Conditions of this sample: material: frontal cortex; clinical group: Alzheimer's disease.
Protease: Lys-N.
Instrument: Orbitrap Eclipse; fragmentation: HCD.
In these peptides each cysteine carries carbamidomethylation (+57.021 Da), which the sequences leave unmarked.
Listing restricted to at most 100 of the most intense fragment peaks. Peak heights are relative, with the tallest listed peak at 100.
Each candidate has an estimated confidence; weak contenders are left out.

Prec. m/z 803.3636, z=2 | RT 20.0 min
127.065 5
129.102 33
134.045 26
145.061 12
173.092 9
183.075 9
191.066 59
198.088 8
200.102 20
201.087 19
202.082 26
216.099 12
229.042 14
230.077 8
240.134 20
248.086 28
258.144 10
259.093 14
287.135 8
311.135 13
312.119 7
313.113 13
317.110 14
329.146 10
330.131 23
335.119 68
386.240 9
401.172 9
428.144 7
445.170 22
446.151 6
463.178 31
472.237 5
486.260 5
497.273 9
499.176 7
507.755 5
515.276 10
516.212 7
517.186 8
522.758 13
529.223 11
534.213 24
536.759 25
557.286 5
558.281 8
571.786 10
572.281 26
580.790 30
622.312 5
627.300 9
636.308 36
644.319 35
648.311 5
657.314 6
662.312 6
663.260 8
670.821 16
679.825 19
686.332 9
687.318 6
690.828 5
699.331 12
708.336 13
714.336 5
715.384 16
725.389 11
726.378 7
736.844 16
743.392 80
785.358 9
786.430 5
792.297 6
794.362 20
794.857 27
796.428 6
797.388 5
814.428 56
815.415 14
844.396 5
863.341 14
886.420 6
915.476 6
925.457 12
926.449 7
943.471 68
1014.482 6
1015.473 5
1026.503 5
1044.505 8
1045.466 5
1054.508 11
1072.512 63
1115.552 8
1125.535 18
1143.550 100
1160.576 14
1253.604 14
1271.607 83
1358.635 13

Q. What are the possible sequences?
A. KEKEEVAEEAQSGGD
Certainty: almost certain, 99%

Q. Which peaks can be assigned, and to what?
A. y1 134.045; y2 191.066; y3 248.086; y4 335.119; y5 463.178; y6 534.213; y7 663.260; y8 792.297; y9 863.341; b2 258.144; b3 386.240; b4 515.276; b5 644.319; b6 743.392; b7 814.428; b8 943.471; b8^2 472.237; b9 1072.512; b9^2 536.759; b10 1143.550; b10^2 572.281; b11 1271.607; b11^2 636.308; b12 1358.635; b12^2 679.825; b13^2 708.336; b14^2 736.844; y3-H2O 230.077; y4-H2O 317.110; y5-H2O 445.170; y5-NH3 446.151; y6-NH3 517.186; b2-H2O 240.134; b4-H2O 497.273; b5-NH3 627.300; b6-H2O 725.389; b7-H2O 796.428; b8-H2O 925.457; b8-NH3 926.449; b9-H2O 1054.508; b10-H2O 1125.535; b11-H2O 1253.604; b12-H2O^2 670.821; b13-H2O^2 699.331; a7 786.430; a8 915.476; a10 1115.552; p-H2O^2 794.362; p-NH3^2 794.857; internal-SG 145.061; internal-AE-CO 173.092; internal-AE-H2O 183.075; internal-QS-H2O 198.088; internal-AQ 200.102; internal-AE 201.087; internal-SGG 202.082; internal-QS 216.099; internal-EE 259.093; internal-AQS 287.135; internal-EAQ-H2O 311.135; internal-AEE-H2O 312.119; internal-EAQ 329.146; internal-AEE 330.131